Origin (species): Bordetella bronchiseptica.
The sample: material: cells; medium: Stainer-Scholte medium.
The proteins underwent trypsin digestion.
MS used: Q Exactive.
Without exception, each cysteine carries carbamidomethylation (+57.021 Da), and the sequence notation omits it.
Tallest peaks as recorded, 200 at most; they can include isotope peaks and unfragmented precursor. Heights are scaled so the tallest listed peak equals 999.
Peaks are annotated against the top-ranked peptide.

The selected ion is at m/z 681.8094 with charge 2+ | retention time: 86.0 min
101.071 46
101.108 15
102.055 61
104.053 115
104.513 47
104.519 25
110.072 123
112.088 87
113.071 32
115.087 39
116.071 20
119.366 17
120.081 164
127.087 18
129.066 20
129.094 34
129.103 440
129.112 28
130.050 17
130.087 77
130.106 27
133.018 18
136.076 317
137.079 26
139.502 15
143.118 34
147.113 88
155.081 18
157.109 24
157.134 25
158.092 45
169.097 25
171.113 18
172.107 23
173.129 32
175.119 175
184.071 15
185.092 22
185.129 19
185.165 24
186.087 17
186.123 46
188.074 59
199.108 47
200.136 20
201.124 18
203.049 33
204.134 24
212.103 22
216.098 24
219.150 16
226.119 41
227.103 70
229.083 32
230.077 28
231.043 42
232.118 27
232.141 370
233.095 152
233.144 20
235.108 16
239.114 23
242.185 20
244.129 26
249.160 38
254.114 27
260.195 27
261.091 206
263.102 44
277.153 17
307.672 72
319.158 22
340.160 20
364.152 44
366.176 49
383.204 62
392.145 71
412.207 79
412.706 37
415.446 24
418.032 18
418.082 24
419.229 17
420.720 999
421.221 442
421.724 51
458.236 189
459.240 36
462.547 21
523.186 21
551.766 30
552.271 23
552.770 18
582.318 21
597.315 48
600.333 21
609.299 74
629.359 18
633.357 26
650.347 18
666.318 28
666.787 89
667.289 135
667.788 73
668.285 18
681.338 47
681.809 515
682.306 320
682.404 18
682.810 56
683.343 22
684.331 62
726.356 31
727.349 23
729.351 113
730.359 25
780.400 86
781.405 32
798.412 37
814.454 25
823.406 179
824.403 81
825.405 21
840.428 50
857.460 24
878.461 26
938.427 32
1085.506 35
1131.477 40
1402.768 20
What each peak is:
- imm. E, 102.055
- imm. M, 104.053
- imm. R-NH3, 112.088
- imm. F, 120.081
- imm. R, 129.112
- y1-H2O, 157.109
- y1-NH3, 158.092
- y1, 175.119
- PE-CO internal, 199.108
- PE internal, 227.103
- y2, 232.141
- a2, 233.095
- y2 isotope, 233.144
- FD-CO internal, 235.108
- b2, 261.091
- FD internal, 263.102
- y5²⁺, 307.672
- PER internal, 383.204
- EFD internal, 392.145
- y7-NH3²⁺, 412.207
- y7-NH3²⁺ isotope, 412.706
- y7²⁺, 420.720
- y7²⁺ isotope, 421.221
- y7²⁺ 2nd isotope, 421.724
- y4, 458.236
- y4 isotope, 459.240
- b4, 523.186
- y9²⁺, 551.766
- y9²⁺ isotope, 552.271
- y9²⁺ 2nd isotope, 552.770
- y5-NH3, 597.315
- PERPE internal, 609.299
- PERPEG internal, 666.318
- precursor²⁺, 681.809
- precursor²⁺ isotope, 682.306
- precursor²⁺ 2nd isotope, 682.810
- y6-NH3, 726.356
- y7-NH3, 823.406
- y7-NH3 isotope, 824.403
- y7-NH3 2nd isotope, 825.405
- y7, 840.428
- y8-NH3, 938.427
- y9-NH3, 1085.506
- b9, 1131.477
Possible sequences:
* MEFDPERPEGR (very strong, 99%)
Elemental formula: C57H87N17O20S
Error: +0.6 ppm
Intensity explained: 60%
Bond coverage: 6 of 10
Species: Bordetella bronchiseptica
Neutral mass: 1361.604 Da